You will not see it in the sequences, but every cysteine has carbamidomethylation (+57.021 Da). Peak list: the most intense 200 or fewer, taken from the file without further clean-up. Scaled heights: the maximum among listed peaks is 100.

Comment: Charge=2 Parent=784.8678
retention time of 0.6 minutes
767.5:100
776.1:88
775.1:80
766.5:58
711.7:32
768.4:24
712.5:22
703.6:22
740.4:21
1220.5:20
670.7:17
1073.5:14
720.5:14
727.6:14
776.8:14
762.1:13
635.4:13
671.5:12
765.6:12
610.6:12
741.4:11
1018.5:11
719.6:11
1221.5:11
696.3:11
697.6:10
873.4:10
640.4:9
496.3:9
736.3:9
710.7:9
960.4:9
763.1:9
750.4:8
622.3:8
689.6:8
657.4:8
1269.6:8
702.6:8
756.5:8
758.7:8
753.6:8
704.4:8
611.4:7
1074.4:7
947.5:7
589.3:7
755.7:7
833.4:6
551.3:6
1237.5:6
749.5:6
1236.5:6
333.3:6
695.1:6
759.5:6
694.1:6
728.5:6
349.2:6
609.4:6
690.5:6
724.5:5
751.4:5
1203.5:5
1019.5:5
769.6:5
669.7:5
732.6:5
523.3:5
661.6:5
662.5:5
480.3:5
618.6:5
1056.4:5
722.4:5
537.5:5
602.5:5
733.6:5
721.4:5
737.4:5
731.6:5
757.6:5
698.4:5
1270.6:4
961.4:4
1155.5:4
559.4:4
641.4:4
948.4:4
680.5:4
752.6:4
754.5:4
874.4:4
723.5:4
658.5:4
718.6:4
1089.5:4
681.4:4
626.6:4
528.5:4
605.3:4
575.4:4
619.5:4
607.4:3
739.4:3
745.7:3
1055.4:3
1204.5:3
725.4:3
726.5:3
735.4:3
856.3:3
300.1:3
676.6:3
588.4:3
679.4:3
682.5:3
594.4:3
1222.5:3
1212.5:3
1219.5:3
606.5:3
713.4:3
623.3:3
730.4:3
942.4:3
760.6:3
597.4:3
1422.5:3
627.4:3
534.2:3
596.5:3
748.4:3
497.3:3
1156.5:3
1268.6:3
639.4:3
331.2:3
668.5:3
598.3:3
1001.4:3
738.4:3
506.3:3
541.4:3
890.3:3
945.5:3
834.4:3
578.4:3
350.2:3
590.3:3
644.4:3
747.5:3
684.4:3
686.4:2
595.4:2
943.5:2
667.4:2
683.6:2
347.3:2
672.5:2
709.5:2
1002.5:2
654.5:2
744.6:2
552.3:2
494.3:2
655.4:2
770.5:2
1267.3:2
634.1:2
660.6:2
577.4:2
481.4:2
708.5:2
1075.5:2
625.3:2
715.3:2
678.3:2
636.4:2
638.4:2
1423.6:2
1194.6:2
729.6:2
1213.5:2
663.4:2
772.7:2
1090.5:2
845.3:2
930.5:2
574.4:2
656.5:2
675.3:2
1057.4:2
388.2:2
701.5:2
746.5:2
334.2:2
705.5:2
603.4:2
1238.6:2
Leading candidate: NNAGGHANHSLFW(ox)K [more likely than not]
Precursor neutral mass: 1567.721 Da
Fragment assignments:
| m/z | ion |
|---|---|
| 300.1 | b3 |
| 349.2 | y2 |
| 496.3 | y3 |
| 497.3 | y3 iso1 |
| 534.2 | b6-NH3 |
| 551.3 | b6 |
| 552.3 | b6 iso1 |
| 609.4 | y4 |
| 622.3 | b7 |
| 623.3 | b7 iso1 |
| 635.4 | y11^2 |
| 670.7 | y12^2 |
| 696.3 | y5 |
| 711.7 | b13^2 |
| 736.3 | b8 |
| 737.4 | b8 iso1 |
| 776.1 | prec-H2O^2 |
| 833.4 | y6 |
| 834.4 | y6 iso1 |
| 873.4 | b9 |
| 874.4 | b9 iso1 |
| 947.5 | y7 |
| 948.4 | y7 iso1 |
| 960.4 | b10 |
| 961.4 | b10 iso1 |
| 1018.5 | y8 |
| 1019.5 | y8 iso1 |
| 1055.4 | b11-H2O |
| 1073.5 | b11 |
| 1074.4 | b11 iso1 |
| 1155.5 | y9 |
| 1156.5 | y9 iso1 |
| 1212.5 | y10 |
| 1213.5 | y10 iso1 |
| 1220.5 | b12 |
| 1221.5 | b12 iso1 |
| 1269.6 | y11 |
| 1270.6 | y11 iso1 |
| 1422.5 | b13 |
| 1423.6 | b13 iso1 |

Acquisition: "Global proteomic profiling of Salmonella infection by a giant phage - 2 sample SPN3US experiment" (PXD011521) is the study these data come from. Proteins were digested with trypsin. Mass spectrometer: LTQ Orbitrap Velos. Fragment tolerance: 0.5 m/z.